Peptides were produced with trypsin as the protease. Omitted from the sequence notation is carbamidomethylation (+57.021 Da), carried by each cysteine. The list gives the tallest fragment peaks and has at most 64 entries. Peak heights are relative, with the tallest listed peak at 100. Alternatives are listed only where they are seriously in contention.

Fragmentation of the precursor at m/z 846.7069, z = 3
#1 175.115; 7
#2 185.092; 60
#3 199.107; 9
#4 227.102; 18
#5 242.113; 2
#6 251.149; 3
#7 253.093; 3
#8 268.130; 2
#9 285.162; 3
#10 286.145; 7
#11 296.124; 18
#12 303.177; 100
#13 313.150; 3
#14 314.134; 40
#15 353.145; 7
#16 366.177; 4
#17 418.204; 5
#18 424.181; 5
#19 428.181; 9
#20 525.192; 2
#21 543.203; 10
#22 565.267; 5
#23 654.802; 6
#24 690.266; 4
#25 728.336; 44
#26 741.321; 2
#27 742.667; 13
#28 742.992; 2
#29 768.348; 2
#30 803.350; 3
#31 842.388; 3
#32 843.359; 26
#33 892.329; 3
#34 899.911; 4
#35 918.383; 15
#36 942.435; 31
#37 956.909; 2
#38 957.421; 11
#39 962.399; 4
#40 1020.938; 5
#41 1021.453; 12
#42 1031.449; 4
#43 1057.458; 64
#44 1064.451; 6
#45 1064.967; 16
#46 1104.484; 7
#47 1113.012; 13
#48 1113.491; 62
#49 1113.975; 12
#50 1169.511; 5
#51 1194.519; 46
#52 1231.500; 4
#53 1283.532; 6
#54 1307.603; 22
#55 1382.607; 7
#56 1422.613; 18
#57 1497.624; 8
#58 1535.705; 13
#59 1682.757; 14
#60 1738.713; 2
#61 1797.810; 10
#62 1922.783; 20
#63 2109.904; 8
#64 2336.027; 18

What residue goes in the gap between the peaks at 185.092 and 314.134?
Observed difference: 129.042. Matching residue: glutamate (E). Residue mass: 129.043.

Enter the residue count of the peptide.
Residue count: 22.

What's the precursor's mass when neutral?
The expression (m/z − 1.00728) × 3 evaluates to 2537.099 Da.

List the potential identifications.
SPEPSGADDFLDLHDVDYFDQR
Confidence: confident, 99%
Alternative assignments: nothing close

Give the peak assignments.
y2	303.18
y3	418.20
y4	565.27
y5	728.34
y6	843.36
y7	942.44
y8	1057.46
y9	1194.52
y10	1307.60
y11	1422.61
y12	1535.71
y12^2+	768.35
y13	1682.76
y14	1797.81
y15^2+	956.91
y17^2+	1020.94
y18^2+	1064.45
y19^2+	1113.01
b2	185.09
b3	314.13
b12	1231.50
b14^2+	741.32
y18-H2O	2109.90
y19-NH3^2+	1104.48
y20-H2O	2336.03
b3-H2O	296.12
a3	286.15
int(PE-CO)	199.11
int(PE)	227.10
int(PSG)	242.11
int(LH)	251.15
int(HD)	253.09
int(PSGA)	313.15
int(DLH)	366.18
int(PSGADD)	543.20

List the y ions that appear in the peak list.
y2, y3, y4, y5, y6, y7, y8, y9, y10, y11, y12, y13, y14, y15, y17, y18 and y19.

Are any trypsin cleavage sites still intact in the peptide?
No missed sites.

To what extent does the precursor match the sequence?
theoretical_mz=846.7067; error=+0.2 ppm.